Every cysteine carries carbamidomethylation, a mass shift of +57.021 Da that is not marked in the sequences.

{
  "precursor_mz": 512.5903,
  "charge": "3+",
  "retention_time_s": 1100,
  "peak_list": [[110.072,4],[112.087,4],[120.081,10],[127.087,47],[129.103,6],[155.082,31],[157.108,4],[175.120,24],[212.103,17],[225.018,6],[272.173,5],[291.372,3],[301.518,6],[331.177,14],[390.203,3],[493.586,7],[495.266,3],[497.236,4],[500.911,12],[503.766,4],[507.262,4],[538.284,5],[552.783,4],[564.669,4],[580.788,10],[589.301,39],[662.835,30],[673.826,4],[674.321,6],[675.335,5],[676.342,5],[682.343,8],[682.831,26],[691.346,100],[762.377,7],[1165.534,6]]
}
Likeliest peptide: GPGFGNNISHSHRR, probable
Modified residues: none
Molecular formula: C64H98N26O19
Precursor mass error: -0.7 ppm
Backbone bonds with an ion: 7 of 13
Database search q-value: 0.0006
Species: Streptomyces peucetius
Peak identities: 175.120 = y1 +R; 390.203 = y6++; 503.766 = y8++ +NI; 589.301 = y10++ +GN; 662.835 = y11++ +F; 691.346 = y12++ +G; 493.586 = y13+++ +P; 155.082 = b2 +GP; 212.103 = b3 +G; 157.108 = y1-H2O; 538.284 = y4-NH3; 762.377 = y6-NH3; 580.788 = y10-NH3++; 682.343 = y12-H2O++; 682.831 = y12-NH3++; 127.087 = a2; 110.072 = imm(H); 112.087 = imm(R-NH3); 120.081 = imm(F)

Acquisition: The specimen is from Streptomyces peucetius subsp. caesius. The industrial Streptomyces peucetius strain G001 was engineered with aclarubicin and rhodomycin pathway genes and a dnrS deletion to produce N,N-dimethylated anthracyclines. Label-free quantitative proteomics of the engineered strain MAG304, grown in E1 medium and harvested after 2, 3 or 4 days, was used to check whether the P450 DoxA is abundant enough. Enzyme used for proteolysis: trypsin. Note that the data were acquired on Q Exactive HF with HCD fragmentation.